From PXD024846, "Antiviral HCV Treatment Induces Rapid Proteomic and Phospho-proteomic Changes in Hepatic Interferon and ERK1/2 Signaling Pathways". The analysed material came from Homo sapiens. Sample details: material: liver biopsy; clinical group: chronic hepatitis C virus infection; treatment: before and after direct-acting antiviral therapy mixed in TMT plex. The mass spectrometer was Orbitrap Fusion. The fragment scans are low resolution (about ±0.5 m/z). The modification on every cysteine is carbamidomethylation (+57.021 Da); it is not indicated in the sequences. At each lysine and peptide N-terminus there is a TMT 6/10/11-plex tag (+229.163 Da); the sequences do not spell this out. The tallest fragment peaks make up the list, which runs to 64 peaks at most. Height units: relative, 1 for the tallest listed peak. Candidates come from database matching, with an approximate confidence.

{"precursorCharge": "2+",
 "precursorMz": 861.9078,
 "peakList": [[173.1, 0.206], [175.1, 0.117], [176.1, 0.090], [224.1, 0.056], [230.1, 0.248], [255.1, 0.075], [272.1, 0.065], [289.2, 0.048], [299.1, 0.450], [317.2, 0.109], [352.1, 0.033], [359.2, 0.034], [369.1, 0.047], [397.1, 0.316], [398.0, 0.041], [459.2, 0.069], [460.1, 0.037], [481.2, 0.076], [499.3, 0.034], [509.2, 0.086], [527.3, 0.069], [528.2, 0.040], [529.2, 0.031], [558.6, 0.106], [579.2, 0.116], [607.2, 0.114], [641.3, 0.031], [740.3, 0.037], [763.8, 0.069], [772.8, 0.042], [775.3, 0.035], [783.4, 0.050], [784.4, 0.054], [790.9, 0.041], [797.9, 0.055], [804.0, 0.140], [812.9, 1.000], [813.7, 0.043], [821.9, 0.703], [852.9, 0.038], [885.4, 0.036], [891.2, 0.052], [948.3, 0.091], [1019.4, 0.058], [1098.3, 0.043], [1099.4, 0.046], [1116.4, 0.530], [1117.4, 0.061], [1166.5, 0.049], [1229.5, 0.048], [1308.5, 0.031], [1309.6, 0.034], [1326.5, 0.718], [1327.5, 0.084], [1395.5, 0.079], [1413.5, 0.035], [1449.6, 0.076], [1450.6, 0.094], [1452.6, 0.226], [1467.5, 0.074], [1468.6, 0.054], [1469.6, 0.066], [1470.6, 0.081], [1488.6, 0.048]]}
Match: S(ph)PLPAGPSSCTSPR
How sure: high
PTMs: phosphorylation on S1
Elemental formula: C66[13C]4H117N19[15N]O26PS
Calculated monoisotopic mass: 1721.8011 Da
Precursor error: -0.0 ppm
Matched intensity: 53%
Ions assigned:
ion	m/z
precursor-H3PO4²⁺	812.9
y13	1326.5
y11	1116.4
b1	397.1
y1	175.1
a3	579.2
b3	607.2
y11²⁺	558.6
b13-H3PO4	1450.6
y9	948.3
b3-H3PO4	509.2
y13 iso1	1327.5
y2-NH3	255.1
y2	272.1
y11 iso1	1117.4
y10	1019.4
y8	891.2
y12	1229.5
a1	369.1
y11-NH3	1099.4
y11-H2O	1098.3
b1 iso1	398.0
precursor-H2O²⁺	852.9
y4	460.1
b5	775.3
y3	359.2
y13-NH3	1309.6
y13-H2O	1308.5